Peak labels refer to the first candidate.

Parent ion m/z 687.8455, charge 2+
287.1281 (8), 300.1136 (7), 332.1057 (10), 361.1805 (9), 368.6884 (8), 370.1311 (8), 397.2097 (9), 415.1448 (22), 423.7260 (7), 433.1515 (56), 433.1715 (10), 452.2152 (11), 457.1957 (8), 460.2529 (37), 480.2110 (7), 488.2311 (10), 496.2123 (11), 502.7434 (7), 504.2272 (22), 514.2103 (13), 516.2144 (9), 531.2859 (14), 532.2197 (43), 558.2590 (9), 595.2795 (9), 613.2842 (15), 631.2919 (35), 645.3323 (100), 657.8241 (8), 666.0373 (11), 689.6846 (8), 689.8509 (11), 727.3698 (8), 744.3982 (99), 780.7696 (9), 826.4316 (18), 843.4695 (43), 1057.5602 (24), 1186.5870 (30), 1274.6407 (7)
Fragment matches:
mz,ion
300.1136,b3-H2O
332.1057,int(SED)
361.1805,y3
415.1448,b4-H2O
433.1515,b4
460.2529,y4
504.2272,a5
514.2103,b5-H2O
531.2859,y5
532.2197,b5
613.2842,b6-H2O
631.2919,b6
645.3323,y6
727.3698,y7-NH3
744.3982,y7
826.4316,y8-NH3
843.4695,y8
1057.5602,y10
1186.5870,y11
Likeliest peptide: TSEDVVVNAVGRE, probability 99%
Matched intensity: 76% | Bond coverage: 9 of 12 | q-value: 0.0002 | From protein: UDP-galactopyranose mutase (CCNA_00465, A0A0H3C4Q9) | Protein's organism: Caulobacter vibrioides

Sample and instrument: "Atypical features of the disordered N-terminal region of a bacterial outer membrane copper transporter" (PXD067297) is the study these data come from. The origin of the sample is Caulobacter vibrioides NA1000. Sample conditions: strain: NA1000; medium: PYE. Digestion of the proteins employed trypsin. MS used: timsTOF Pro.